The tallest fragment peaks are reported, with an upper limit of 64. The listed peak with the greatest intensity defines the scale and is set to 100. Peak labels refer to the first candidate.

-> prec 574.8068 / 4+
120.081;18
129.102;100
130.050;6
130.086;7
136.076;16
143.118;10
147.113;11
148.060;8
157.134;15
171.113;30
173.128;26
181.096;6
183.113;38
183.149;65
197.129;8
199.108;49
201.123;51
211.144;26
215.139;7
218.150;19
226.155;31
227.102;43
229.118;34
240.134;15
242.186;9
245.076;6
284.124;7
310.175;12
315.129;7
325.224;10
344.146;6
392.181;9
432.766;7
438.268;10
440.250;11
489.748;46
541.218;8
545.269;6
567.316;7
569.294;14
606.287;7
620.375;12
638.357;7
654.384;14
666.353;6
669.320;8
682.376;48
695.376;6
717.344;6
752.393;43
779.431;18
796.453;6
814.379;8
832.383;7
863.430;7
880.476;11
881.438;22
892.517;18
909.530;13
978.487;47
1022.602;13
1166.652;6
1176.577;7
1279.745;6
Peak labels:
m/z 147.113: y1+ +K
m/z 310.175: y2+ +Y
m/z 438.268: y3+ +K
m/z 567.316: y4+ +E
m/z 638.357: y5+ +A
m/z 695.376: y6+ +G
m/z 752.393: y7+ +G
m/z 881.438: y8+ +E
m/z 978.487: y9+ +P
m/z 489.748: y9++
m/z 1176.577: y11+ +PT
m/z 229.118: b2+ +LD
m/z 129.102: y1-H2O+
m/z 130.086: y1-NH3+
m/z 863.430: y8-H2O+
m/z 201.123: a2+
m/z 284.124: int(PEG)
m/z 315.129: int(EGGA)
m/z 325.224: int(PKV)
m/z 344.146: int(VDE)
m/z 440.250: int(PKVD)
m/z 569.294: int(PKVDE)
m/z 682.376: int(PKVDEL)
m/z 136.076: imm. Y
Likeliest peptide: LDPLPKVDELPTPEGGAEKYK
P(correct): 98%
Calculated mass: 2295.1998 Da
Precursor error: -0.8 ppm
Bond coverage: 11 of 20
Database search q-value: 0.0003
Neutral mass: 2295.198 Da
Residues the ladder does not order: L1-D2, P3-L10, P11-T12

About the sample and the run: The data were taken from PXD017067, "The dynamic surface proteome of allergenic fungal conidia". The study profiles surface-exposed and secreted proteins of allergenic fungal conidia by trypsin shaving, comparing the Aspergillus fumigatus surface proteome across growth temperatures and germination stages, and extends the comparison to Alternaria alternata, Penicillium rubens and Cladosporium herbarum. Sample details: organism: Alternaria alternata; material: resting conidia. The enzyme used for digestion was trypsin. The data come from Q Exactive.